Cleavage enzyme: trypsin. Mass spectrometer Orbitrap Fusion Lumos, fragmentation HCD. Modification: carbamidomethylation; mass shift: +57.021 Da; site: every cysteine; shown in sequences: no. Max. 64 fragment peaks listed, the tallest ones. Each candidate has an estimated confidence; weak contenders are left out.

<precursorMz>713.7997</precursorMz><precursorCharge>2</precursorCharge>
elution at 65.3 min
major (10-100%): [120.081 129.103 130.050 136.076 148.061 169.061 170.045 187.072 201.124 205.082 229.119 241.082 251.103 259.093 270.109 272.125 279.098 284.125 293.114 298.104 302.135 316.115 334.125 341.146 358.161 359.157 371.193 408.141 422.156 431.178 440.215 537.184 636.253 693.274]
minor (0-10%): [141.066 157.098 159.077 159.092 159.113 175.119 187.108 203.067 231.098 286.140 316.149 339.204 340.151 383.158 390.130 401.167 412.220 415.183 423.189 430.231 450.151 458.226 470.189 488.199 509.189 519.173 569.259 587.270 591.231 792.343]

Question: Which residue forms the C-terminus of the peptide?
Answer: E, glutamate.

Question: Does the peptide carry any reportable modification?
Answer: None to report.

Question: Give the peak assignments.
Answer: a2+ 251.103 | y2+ 205.082 | y1+ 148.061 | b2+ 279.098 | b4+ 537.184 | b3+ 408.141 | internal EE 259.093 | y1-H2O+ 130.050 | imm. Y 136.076 | internal VDS-H2O 284.125 | y2-H2O+ 187.072 | y3-H2O+ 316.115 | b6+ 693.274 | internal EV 229.119 | internal VG-CO 129.103 | internal GVD 272.125 | y3+ 334.125 | internal YE 293.114 | internal EE-H2O 241.082 | b5+ 636.253 | internal VDS 302.135 | internal YEE 422.156 | internal VGVD 371.193 | internal EEV 358.161 | internal EV-CO 201.124 | internal DSVE 431.178 | internal GVDS 359.157 | internal SV 187.108 | internal SV-CO 159.113 | internal EVG 286.140 | b7+ 792.343 | internal DS 203.067 | internal EE-CO 231.098 | b4-H2O+ 519.173 | internal EEV-H2O 340.151 | internal VG 157.098 | a4+ 509.189 | b3-H2O+ 390.130 | y4-H2O+ 415.183 | internal SVE 316.149

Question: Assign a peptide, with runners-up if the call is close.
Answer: DYEEVGVDSVEGE
P(correct): 99%